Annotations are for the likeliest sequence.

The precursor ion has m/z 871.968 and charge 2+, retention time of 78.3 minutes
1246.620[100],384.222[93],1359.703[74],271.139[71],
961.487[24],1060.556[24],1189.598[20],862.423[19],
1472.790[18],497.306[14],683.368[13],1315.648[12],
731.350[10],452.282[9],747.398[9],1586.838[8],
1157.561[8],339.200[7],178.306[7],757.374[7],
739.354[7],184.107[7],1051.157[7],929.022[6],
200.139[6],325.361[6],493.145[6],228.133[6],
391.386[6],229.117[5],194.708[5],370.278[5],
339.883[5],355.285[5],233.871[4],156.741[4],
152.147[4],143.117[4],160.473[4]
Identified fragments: 747.40 (y7), 862.42 (y8 +D), 961.49 (y9 +V), 1060.56 (y10 +V), 1189.60 (y11 +E), 1246.62 (y12 +G), 1359.70 (y13 +I), 1472.79 (y14 +I), 1586.84 (y15 +N), 271.14 (b2 +[Carbamidomethyl]-VN), 384.22 (b3 +I), 497.31 (b4 +I), 683.37 (b6 +GE), 200.14 (int(NI-CO)), 228.13 (int(NI)), 229.12 (int(EV))
Rank 1: [Carbamidomethyl]-VNIIGEVVDQGSTNLK
Confidence: very likely
Molecular formula: C74H127N21O27
Precursor neutral mass: 1741.921 Da

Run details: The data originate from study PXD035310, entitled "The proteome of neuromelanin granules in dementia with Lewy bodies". Sample from Homo sapiens. Digestion: trypsin. The spectra come from Orbitrap Fusion Lumos, and fragmentation was by HCD.